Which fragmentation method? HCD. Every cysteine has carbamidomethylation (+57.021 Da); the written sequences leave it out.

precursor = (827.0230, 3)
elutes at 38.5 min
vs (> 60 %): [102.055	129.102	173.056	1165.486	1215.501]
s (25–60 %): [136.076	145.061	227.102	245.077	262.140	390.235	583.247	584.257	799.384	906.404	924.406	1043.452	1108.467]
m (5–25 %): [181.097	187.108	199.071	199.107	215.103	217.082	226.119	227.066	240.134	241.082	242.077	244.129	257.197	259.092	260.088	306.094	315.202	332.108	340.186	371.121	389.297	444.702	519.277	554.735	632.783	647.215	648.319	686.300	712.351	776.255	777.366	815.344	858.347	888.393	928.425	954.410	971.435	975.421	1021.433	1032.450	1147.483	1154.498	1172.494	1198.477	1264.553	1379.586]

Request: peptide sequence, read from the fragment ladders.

Precursor: m/z 827.0230; charge: 3+; neutral mass: 2478.047 Da.

y ions: C-terminus first, starting mass water plus a proton (19.018):
y2 262.140: +243.122 = a gap consistent with D + K, or R + S
y3 390.235: +128.095 = K
y4 519.277: +129.042 = E
y5 648.319: +129.042 = E
y6 777.366: +129.047 = E
y7 906.404: +129.038 = E
y8 1021.433: +115.029 = D
y9 1108.467: +87.034 = S
y10 1165.486: +57.019 = G
y11 1264.553: +99.067 = V
y12 1379.586: +115.033 = D
Remainder from the last y ion to MH+: 1099.47 = an unassigned stretch

b series | from N-terminus | start H+ (1.007):
b 173.056: +172.049 = a gap consistent with D + G
b 260.088: +87.032 = S
b 858.347: +598.259 = an unassigned stretch
b 971.435: +113.088 = L/I
b 1215.501: +244.066 = a gap consistent with D + E

Joining the ladders at b 971.435 and y 1379.586: 129.04 = E

Together the steps give <172.049>S<598.259>LEDVGSDEEEEK<243.122>, with each open stretch written as its mass. L = Leu or Ile.

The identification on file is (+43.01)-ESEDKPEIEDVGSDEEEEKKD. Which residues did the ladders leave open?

172.049 Da is (+43.01)-E, whose residues add up to 172.048.
598.259 Da is EDKPE, whose residues add up to 598.260.
243.122 Da is KD, whose residues add up to 243.122.
The whole peptide comes to 2478.041 Da, against 2478.047 measured.

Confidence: 0.99
Labelled peaks: 1165.486 -> y10, 173.056 -> b1, 102.055 -> immonium E, 1215.501 -> b10, 145.061 -> a1, 390.235 -> y3, 262.140 -> y2, 245.077 -> ED internal, 924.406 -> y16^2, 227.102 -> PE internal, 584.257 -> PEIED internal, 583.247 -> y10^2, 906.404 -> y7, 1108.467 -> y9, 244.129 -> y2-18, 1198.477 -> b10-17, 242.077 -> b2-18, 1379.586 -> y12, 648.319 -> y5, 1021.433 -> y8, 257.197 -> KK internal, 227.066 -> ED-18 internal, 187.108 -> y3-17^2, 632.783 -> y11^2, 888.393 -> y7-18, 686.300 -> b12^2, 1264.553 -> y11, 241.082 -> EE-18 internal, 340.186 -> PEI internal, 554.735 -> y9^2, 332.108 -> SED internal, 858.347 -> b7, 217.082 -> SE internal, 444.702 -> y7-18^2, 777.366 -> y6, 260.088 -> b2, 259.092 -> EE internal, 199.071 -> SE-18 internal, 371.121 -> b3-18, 519.277 -> y4, 215.103 -> DV internal, 1147.483 -> y10-18, 971.435 -> b8, 954.410 -> b8-17, 199.107 -> PE-28 internal